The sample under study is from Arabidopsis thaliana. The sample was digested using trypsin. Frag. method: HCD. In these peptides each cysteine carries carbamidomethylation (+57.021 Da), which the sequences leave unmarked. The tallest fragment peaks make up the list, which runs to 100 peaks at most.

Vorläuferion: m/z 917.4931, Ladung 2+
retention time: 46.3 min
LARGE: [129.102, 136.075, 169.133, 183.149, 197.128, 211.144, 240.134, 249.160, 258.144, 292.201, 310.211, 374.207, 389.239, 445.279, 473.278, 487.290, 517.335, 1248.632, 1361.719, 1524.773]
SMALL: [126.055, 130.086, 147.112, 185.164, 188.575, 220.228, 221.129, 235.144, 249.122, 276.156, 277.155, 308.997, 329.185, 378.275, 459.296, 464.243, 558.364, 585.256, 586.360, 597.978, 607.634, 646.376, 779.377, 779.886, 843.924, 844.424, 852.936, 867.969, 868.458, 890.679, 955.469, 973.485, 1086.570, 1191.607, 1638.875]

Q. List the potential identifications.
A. VPLYIGSTEEVEKLEK
Estimated confidence: very strong

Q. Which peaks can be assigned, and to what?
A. 147.112 (y1+); 276.156 (y2+); 389.239 (y3+); 517.335 (y4+); 646.376 (y5+); 1191.607 (y10+); 1248.632 (y11+); 1361.719 (y12+); 1524.773 (y13+); 867.969 (y15++); 197.128 (b2+); 310.211 (b3+); 473.278 (b4+); 586.360 (b5+); 129.102 (y1-H2O+); 130.086 (y1-NH3+); 258.144 (y2-H2O+); 1086.570 (y9-H2O+); 292.201 (b3-H2O+); 169.133 (a2+); 445.279 (a4+); 558.364 (a5+); 183.149 (int. PL-CO); 211.144 (int. PL); 249.160 (int. LY-CO); 277.155 (int. LY); 374.207 (int. PLY); 487.290 (int. PLYI); 136.075 (imm. Y)

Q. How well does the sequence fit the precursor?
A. Calc. m/z 917.4958, error -3.0 ppm.

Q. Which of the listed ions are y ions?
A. y1, y2, y3, y4, y5, y10, y11, y12, y13 and y15.

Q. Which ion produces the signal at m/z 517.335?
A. The ion y4+ gives the peak at m/z 517.335; it corresponds to the last 4 residues (KLEK), charge 1+.